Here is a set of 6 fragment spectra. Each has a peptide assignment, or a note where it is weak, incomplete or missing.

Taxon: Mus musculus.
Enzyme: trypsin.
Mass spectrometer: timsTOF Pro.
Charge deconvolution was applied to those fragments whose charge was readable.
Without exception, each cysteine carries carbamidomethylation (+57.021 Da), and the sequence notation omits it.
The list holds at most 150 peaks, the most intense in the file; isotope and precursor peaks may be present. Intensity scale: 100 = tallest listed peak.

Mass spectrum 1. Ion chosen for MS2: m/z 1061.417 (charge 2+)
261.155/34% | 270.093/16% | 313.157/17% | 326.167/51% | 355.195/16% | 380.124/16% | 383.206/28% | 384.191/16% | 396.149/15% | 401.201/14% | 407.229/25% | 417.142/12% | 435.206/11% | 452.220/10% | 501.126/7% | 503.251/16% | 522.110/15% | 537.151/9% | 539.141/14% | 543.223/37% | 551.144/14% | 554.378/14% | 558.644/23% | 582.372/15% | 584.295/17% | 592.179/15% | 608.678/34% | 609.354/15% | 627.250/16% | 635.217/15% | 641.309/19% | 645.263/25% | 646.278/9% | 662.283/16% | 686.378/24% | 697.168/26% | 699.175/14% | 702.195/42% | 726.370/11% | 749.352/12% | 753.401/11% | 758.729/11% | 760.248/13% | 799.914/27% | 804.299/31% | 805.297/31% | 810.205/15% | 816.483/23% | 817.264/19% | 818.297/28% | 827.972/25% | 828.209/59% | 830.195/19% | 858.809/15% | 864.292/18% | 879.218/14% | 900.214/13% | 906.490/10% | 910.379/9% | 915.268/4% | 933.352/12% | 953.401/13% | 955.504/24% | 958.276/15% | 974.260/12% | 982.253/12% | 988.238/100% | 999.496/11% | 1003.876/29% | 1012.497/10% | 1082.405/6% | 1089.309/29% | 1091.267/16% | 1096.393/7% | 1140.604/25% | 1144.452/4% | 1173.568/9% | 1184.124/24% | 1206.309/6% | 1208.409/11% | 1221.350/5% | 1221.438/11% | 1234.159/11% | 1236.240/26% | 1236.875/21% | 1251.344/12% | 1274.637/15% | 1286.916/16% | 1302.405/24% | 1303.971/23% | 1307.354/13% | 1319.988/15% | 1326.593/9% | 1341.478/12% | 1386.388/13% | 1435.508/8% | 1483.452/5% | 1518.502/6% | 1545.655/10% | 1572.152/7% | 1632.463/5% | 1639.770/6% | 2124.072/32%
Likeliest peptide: MCSCCECTCGPIDILFV
Match confidence: 0.70
Interpreted peaks:
- b4+, 539.141
- b5+, 699.175
- b6-H2O+, 810.205
- y7+, 816.483
- b6+, 828.209
- b7+, 988.238
- b8+, 1089.309

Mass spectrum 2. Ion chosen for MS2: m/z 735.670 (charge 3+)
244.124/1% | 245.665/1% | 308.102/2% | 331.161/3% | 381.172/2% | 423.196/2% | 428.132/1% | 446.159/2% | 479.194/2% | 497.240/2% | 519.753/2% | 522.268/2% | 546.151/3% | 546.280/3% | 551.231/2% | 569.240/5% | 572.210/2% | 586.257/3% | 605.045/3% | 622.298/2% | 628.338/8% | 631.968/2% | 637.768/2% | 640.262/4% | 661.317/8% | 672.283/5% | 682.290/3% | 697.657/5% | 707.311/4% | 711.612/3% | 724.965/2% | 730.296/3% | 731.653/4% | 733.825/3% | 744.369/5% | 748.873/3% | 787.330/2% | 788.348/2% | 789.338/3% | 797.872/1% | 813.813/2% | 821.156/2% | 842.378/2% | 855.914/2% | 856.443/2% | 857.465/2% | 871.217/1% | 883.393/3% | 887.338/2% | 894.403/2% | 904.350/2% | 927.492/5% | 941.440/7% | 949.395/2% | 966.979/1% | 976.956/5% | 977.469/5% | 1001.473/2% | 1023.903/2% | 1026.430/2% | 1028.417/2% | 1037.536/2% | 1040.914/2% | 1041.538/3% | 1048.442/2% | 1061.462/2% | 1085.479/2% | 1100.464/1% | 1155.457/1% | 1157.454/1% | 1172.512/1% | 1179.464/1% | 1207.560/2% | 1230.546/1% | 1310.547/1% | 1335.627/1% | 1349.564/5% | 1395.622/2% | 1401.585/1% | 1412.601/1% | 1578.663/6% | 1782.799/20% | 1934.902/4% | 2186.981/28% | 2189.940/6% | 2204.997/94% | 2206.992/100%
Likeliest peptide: N(deam)HAVVCQGCHNAIDPEVQR
Match confidence: 0.98
Interpreted peaks:
- b4+, 423.196
- b5+, 522.268
- y5+, 628.338
- b6+, 682.290
- b14++, 789.338
- y14++, 842.378
- y7+, 856.443
- y15-NH3++, 883.393
- y8+, 927.492
- y16++, 941.440
- y17++, 976.956
- y9+, 1041.538
- b12+, 1349.564
- y12+, 1395.622
- y15+, 1782.799
- y17-H2O+, 1934.902
- p+, 2204.997

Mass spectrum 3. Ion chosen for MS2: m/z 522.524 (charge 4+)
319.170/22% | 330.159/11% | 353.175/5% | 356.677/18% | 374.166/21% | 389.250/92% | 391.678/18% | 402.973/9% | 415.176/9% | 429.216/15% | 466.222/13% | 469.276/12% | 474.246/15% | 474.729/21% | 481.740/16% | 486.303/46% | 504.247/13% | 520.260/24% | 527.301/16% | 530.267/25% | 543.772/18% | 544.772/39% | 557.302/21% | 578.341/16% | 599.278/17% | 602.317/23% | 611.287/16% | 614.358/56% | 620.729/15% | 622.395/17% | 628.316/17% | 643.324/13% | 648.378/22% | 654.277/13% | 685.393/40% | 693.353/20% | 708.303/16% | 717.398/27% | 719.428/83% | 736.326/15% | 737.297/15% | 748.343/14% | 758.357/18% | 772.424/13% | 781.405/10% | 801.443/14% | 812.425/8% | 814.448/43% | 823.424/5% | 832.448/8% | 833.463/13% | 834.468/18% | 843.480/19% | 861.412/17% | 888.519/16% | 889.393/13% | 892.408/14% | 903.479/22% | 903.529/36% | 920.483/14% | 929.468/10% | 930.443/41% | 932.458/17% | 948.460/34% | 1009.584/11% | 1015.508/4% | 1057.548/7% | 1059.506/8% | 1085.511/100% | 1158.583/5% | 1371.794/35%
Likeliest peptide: PVMEGPHTVHVAFAGAPITR
Match confidence: 0.90
Interpreted peaks:
- y3+, 389.250
- y4-NH3+, 469.276
- b9++, 474.729
- y4+, 486.303
- b6+, 611.287
- y6+, 614.358
- b12++, 628.316
- y7+, 685.393
- b7+, 748.343
- y8-H2O+, 814.448
- b9-H2O+, 930.443
- b9+, 948.460
- b10+, 1085.511

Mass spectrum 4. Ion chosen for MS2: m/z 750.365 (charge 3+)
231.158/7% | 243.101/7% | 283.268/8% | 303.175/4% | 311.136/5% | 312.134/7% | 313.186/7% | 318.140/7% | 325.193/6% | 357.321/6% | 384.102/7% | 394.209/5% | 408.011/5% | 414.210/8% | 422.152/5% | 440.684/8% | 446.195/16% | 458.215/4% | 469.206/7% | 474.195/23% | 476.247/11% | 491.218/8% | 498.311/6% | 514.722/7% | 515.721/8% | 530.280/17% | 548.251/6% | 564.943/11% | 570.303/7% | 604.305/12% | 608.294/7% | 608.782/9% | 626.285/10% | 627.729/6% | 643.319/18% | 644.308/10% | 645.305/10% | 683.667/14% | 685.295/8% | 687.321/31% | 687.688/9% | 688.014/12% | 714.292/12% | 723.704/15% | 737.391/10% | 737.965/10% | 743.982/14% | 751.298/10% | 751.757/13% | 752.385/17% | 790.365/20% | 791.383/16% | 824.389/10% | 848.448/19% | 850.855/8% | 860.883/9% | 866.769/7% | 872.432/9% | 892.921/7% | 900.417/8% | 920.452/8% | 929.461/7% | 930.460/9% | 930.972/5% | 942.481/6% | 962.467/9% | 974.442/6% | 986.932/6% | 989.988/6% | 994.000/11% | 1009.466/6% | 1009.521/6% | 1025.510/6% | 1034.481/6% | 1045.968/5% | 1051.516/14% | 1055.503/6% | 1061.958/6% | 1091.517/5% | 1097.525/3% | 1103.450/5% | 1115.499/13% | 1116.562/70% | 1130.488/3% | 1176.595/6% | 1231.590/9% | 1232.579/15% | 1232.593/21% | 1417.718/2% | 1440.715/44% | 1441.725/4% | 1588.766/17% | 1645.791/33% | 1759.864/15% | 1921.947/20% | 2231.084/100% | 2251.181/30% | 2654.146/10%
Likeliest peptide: QAQYLGM(ox)PIN(deam)GPFKPDHYR
Match confidence: 0.85
Other candidates: QAQYLGMP(ox)IN(deam)GPFKPDHYR [0.15]
Localization is not certain.
Interpreted peaks (first sequence):
- b3-NH3+, 311.136
- y3-NH3+, 458.215
- b4-NH3+, 474.195
- b4+, 491.218
- y8++, 530.280
- b5+, 604.305
- b6-H2O+, 643.319
- b6-NH3+, 644.308
- y5+, 687.321
- b7-H2O+, 790.365
- y7+, 962.467
- y17++, 1025.510
- b10-H2O+, 1115.499
- y9+, 1116.562
- y10+, 1231.590
- y13+, 1588.766
- y14+, 1645.791
- y16+, 1921.947

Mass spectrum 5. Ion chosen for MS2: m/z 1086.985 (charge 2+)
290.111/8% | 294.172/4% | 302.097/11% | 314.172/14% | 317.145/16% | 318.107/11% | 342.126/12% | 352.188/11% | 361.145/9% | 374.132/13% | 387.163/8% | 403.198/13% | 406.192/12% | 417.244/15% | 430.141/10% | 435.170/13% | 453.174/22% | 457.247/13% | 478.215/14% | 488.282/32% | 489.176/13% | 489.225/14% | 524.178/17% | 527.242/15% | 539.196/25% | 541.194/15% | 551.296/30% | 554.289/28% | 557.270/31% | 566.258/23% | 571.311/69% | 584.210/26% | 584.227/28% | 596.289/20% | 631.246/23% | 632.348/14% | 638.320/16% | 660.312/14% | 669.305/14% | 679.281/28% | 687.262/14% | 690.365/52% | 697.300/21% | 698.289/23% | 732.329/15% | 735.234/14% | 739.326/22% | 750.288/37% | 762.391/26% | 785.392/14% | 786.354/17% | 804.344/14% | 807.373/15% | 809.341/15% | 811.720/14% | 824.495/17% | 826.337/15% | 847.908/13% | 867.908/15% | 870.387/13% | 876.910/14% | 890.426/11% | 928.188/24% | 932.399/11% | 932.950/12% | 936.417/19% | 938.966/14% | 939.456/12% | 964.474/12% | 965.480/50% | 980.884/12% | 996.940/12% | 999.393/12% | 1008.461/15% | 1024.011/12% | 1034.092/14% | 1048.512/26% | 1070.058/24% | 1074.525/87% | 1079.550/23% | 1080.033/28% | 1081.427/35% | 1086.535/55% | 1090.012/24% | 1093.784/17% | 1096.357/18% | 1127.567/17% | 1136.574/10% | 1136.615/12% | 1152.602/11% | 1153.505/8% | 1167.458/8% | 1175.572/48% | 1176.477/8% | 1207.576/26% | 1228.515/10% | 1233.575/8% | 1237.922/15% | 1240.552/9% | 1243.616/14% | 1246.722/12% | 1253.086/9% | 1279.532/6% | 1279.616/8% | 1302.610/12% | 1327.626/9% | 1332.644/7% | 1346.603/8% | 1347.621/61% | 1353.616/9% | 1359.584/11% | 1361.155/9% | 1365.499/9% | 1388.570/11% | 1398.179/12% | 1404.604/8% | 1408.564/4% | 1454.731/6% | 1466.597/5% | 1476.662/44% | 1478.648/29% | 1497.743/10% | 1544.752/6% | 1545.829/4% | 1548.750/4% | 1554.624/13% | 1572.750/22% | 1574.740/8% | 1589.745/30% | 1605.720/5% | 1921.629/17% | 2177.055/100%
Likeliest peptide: ASMMYLEN(deam)GTPDTAAMALER
Match confidence: 0.95
Interpreted peaks:
- internal EN(deam)G, 302.097
- internal ALE, 314.172
- y3+, 417.244
- y4+, 488.282
- a6+, 669.305
- y6+, 690.365
- b6+, 697.300
- y16-H2O++, 867.908
- y16++, 876.910
- y10+, 1074.525
- b10-H2O+, 1081.427
- y11+, 1175.572
- y13+, 1347.621
- y14+, 1476.662
- y15+, 1589.745

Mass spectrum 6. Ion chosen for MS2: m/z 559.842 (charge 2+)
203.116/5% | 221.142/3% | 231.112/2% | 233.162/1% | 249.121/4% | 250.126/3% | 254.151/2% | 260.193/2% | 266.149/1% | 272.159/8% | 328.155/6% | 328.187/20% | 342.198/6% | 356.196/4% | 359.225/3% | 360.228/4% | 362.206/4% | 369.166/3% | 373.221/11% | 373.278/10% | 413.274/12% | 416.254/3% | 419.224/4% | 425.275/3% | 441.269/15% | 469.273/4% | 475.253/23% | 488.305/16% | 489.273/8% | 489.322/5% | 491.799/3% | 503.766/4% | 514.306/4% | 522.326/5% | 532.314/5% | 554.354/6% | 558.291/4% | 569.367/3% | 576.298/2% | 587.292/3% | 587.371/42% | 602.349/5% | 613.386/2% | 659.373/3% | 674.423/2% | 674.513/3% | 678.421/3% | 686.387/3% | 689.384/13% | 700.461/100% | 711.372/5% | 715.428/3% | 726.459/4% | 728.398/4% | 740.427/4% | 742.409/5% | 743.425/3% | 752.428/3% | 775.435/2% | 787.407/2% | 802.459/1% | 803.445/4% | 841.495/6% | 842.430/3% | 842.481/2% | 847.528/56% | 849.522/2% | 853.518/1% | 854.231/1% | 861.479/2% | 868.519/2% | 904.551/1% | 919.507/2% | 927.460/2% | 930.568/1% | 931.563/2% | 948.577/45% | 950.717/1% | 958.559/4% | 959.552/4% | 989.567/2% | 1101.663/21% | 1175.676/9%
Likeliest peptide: GLTFLVDLIK
Match confidence: 0.99
Interpreted peaks:
- internal TF-H2O, 231.112
- internal TF, 249.121
- b3-H2O+, 254.151
- y2+, 260.193
- b3+, 272.159
- internal LVD, 328.187
- internal DLI, 342.198
- internal FLV, 360.228
- internal LTF, 362.206
- y3+, 373.278
- b4+, 419.224
- internal LVDL, 441.269
- internal FLVD, 475.253
- y4+, 488.305
- b5-H2O+, 514.306
- y9-H2O++, 522.326
- b5+, 532.314
- y5-H2O+, 569.367
- y5+, 587.371
- y6+, 700.461
- b7-H2O+, 728.398
- b8-H2O+, 841.495
- y7+, 847.528
- y8-H2O+, 930.568
- y8-NH3+, 931.563
- y8+, 948.577